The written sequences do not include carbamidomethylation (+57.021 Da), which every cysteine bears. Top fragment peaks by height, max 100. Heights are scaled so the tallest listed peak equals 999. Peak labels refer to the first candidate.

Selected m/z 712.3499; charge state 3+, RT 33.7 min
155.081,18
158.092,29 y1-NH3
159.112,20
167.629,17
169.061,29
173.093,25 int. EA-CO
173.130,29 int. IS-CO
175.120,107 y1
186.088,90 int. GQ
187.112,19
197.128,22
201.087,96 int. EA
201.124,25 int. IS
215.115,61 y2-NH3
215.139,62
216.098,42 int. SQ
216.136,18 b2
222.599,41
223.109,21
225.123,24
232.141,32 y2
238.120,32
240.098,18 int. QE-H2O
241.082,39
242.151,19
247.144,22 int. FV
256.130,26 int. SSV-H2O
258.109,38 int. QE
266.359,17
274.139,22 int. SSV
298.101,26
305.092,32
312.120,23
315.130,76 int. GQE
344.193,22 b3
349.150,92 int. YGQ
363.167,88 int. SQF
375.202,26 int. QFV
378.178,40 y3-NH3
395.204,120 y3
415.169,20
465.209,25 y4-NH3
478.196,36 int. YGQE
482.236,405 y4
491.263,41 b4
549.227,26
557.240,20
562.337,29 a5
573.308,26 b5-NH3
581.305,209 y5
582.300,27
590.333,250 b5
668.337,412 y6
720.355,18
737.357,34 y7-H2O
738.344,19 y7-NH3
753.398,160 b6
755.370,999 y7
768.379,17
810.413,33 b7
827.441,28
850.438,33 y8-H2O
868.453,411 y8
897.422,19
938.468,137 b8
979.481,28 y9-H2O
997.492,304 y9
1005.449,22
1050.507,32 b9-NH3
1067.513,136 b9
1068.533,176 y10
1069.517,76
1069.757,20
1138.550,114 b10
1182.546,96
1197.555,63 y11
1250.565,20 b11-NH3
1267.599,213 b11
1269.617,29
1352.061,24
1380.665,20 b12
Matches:
1. KSQFVYGQEAEISSVSYGR, probability 99%
Elemental formula: C94H143N25O32 | Calculated mass: 2134.0331 Da | Backbone bonds with an ion: 17 of 18 | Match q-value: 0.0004 | From protein: Uncharacterized protein (SMACR_01977, A0A8S8ZPR4) | Measured neutral mass: 2134.028 Da | Residues the ladder does not order: K1-S2

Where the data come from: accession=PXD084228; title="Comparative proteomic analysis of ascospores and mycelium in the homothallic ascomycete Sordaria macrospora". This sample is of Sordaria macrospora origin. The protein sample was treated with trypsin for digestion. Setup: Q Exactive HF, HCD.